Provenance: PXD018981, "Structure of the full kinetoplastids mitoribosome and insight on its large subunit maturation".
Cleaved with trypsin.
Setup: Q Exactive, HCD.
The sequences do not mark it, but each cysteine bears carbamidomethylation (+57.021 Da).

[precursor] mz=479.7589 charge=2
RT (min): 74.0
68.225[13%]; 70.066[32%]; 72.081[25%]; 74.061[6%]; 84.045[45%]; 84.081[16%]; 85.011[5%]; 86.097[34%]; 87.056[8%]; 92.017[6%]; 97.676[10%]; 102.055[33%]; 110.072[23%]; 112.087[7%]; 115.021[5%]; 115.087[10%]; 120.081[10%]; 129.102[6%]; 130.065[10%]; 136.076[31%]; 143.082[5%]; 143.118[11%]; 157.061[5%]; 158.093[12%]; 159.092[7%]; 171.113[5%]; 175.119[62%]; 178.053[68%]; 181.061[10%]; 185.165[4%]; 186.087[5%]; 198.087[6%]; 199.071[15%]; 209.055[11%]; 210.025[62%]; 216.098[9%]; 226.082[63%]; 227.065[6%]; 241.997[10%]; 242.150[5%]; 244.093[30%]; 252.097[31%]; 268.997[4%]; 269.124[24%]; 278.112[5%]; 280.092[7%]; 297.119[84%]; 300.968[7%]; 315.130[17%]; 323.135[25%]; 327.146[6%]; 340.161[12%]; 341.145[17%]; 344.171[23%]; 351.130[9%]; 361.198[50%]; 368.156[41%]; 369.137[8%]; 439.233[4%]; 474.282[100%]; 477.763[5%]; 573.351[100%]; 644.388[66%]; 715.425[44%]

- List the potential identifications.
  ENAAVIWR [0.99]

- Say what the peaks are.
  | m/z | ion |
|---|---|
| 474.28 | y3+ |
| 573.35 | y4+ |
| 297.12 | b3-H2O+ |
| 644.39 | y5+ |
| 226.08 | b2-H2O+ |
| 175.12 | y1+ |
| 361.20 | y2+ |
| 84.05 | immonium E-H2O |
| 715.43 | y6+ |
| 368.16 | b4-H2O+ |
| 86.10 | immonium L/I |
| 102.06 | a1+ |
| 244.09 | b2+ |
| 72.08 | immonium V |
| 344.17 | y2-NH3+ |
| 315.13 | b3+ |
| 158.09 | y1-NH3+ |
| 143.12 | internal AV-CO |
| 115.09 | internal AA-CO |
| 216.10 | a2+ |
| 369.14 | b4-NH3+ |
| 87.06 | immonium N |
| 112.09 | immonium R-NH3 |
| 159.09 | immonium W |
| 227.07 | b2-NH3+ |
| 242.15 | internal AAV |
| 143.08 | internal AA |
| 186.09 | internal NA |
| 171.11 | internal AV |

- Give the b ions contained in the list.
  b2 and b3.

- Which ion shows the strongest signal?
  m/z 474.282 = y3+; the last 3 residues (IWR), charge 1+.